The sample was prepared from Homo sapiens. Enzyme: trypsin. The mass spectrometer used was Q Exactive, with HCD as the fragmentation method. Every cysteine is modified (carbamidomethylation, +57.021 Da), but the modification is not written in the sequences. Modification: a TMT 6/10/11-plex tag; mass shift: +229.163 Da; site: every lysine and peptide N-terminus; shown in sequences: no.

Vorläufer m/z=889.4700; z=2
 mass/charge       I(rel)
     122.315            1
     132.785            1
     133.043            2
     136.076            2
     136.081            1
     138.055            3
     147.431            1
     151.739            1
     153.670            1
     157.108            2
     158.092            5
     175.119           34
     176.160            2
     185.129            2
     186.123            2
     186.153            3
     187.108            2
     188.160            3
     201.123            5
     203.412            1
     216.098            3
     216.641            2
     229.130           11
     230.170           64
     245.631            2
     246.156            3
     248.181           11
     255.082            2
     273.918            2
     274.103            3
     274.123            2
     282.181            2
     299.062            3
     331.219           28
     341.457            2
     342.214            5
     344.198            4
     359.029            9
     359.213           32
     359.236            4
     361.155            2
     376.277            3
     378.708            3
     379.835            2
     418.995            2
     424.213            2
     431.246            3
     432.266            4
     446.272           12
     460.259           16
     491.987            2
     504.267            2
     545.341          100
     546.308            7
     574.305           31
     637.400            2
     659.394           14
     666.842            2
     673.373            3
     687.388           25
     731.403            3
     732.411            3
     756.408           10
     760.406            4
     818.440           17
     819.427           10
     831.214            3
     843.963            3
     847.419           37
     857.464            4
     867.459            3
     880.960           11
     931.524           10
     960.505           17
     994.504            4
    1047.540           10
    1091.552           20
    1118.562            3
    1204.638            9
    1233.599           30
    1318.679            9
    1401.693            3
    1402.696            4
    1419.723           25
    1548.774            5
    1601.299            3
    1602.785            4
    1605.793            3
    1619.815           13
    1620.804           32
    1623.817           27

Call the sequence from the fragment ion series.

The precursor at m/z 889.4700 with charge 2+ has a neutral mass of 1776.925 Da.

y ions: C-terminus first, starting mass water plus a proton (19.018):
y1 175.119: +156.101 = R
y2 246.156: +71.037 = A
y3 359.236: +113.080 = L/I
y4 446.272: +87.036 = S
y5 545.341: +99.069 = V
y(n) 731.403: +186.062 = a gap that may be W, or A + D, or E + G (this step gives no order)
y(n) 818.440: +87.037 = S
y(n) 931.524: +113.084 = L/I
y(n) 1091.552: +160.028 = C(+57.02)
y(n) 1204.638: +113.086 = L/I
y(n) 1318.679: +114.041 = N
Last y ion to whole peptide (MH+): 459.25 = a gap that may be E + T, or M + V, after taking off the terminal +229.16 (this step gives no order)

b ions, from the N-terminus, starting at a proton (1.007):
b1 359.213: +358.206 = E with the terminal +229.16
b2 460.259: +101.046 = T
b3 574.305: +114.046 = N
b4 687.388: +113.083 = L/I
b5 847.419: +160.031 = C(+57.02)
b6 960.505: +113.086 = L/I
b7 1047.540: +87.035 = S
b8 1118.562: +71.022 = A
b9 1233.599: +115.037 = D

Peptide: ETNLCLSADVSLAR | calculated mass: 1776.924 Da. The ladders do not distinguish L from I.

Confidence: high, 99%
Peak identities: 133.04 Imm-C(cam), 157.11 y1-H2O, 158.09 y1-NH3, 175.12 y1, 185.13 int. LA, 187.11 int. VS, 201.12 int. LS, 216.10 int. TN, 229.13 y2-NH3, 230.17 intact tag, 246.16 y2, 274.10 int. SAD, 274.12 int. LC, 331.22 a1, 342.21 y3-NH3, 359.21 b1, 359.24 y3, 361.16 int. CLS, 432.27 a2, 446.27 y4, 460.26 b2, 545.34 y5, 546.31 a3, 574.31 b3, 659.39 a4, 687.39 b4, 731.40 y7, 818.44 y8, 819.43 a5, 847.42 b5, 880.96 precursor-NH3 2+, 931.52 y9, 960.51 b6, 1047.54 b7, 1091.55 y10, 1118.56 b8, 1204.64 y11, 1233.60 b9, 1318.68 y12, 1401.69 b11-H2O, 1402.70 b11-H2O 13C